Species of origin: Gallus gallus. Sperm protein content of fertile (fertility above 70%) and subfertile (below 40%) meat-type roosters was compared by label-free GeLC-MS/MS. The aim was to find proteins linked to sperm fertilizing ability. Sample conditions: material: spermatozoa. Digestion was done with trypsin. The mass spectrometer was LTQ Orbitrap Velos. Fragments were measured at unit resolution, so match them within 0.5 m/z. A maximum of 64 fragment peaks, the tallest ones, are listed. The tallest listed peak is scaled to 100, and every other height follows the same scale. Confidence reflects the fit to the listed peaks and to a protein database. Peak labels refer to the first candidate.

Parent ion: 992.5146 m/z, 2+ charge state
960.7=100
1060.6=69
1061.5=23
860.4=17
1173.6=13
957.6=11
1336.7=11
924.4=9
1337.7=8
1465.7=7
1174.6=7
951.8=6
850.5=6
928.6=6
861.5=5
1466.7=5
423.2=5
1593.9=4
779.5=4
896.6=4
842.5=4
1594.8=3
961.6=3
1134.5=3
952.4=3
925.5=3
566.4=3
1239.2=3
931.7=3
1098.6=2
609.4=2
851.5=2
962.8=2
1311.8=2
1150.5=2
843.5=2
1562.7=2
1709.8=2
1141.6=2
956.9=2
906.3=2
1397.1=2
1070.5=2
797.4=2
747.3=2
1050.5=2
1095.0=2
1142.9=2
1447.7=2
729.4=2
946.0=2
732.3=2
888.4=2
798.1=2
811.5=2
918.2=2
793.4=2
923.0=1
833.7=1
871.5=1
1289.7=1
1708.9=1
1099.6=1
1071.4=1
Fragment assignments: 1060.6 is y10; 1061.5 is y10 M+1; 1173.6 is y11; 1336.7 is y12; 924.4 is b7; 1337.7 is y12 M+1; 1465.7 is y13; 1174.6 is y11 M+1; 850.5 is y8; 928.6 is y16²⁺; 1466.7 is y13 M+1; 423.2 is y3; 1593.9 is y14; 779.5 is y7; 1594.8 is y14 M+1; 1134.5 is b9; 925.5 is b7 M+1; 609.4 is y5; 851.5 is y8 M+1; 793.4 is b6-H2O
Best match: KM(ox)DKEYLPIAGLADFTR (confidence 0.99)
PTMs: oxidation on M2; Theoretical neutral mass: 1983.0135 Da; Matched intensity: 47%; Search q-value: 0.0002; Protein's organism: Gallus gallus; Precursor neutral mass: 1983.015 Da